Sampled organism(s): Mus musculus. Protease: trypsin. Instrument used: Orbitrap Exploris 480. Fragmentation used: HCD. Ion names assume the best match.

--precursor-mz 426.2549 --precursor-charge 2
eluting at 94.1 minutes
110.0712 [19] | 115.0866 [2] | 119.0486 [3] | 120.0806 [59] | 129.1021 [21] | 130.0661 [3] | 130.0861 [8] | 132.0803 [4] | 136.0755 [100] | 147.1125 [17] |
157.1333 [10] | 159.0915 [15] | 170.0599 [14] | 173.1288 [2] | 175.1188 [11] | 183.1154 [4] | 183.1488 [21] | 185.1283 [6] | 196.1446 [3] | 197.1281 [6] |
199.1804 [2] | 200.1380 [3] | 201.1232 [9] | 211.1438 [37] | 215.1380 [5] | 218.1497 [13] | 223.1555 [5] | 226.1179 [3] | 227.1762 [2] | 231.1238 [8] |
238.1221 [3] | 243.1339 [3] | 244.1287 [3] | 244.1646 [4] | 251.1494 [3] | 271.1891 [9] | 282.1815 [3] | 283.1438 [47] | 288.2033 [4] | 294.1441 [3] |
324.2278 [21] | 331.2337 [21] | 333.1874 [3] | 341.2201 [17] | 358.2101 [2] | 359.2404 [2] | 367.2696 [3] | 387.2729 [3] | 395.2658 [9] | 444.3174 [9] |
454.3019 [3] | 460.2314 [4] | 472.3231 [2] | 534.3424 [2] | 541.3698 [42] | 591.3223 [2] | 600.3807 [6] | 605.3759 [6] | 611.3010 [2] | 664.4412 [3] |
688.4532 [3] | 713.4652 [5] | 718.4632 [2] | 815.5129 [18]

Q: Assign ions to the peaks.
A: 147.1125 is y1 | 218.1497 is y2 | 331.2337 is y3 | 444.3174 is y4 | 541.3698 is y5 | 271.1891 is y5++ | 129.1021 is y1-H2O | 130.0861 is y1-NH3 | 200.1380 is y2-H2O | 201.1232 is y2-NH3 | 283.1438 is a2 | 183.1488 is int(PL-CO) | 199.1804 is int(LL-CO) | 211.1438 is int(PL) | 227.1762 is int(LL) | 324.2278 is int(PLL) | 358.2101 is int(FPL) | 395.2658 is int(PLLA) | 120.0806 is imm F | 136.0755 is imm Y

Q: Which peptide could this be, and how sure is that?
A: YFPLLAK (confident, 99%)
Likely also present: ALEVPDKHPLAFVIR (4+), giving 175.1188 is y1 | 185.1283 is b2 | 288.2033 is y2 | 387.2729 is y3 | 534.3424 is y4 | 605.3759 is y5 | 718.4632 is y6 | 815.5129 is y7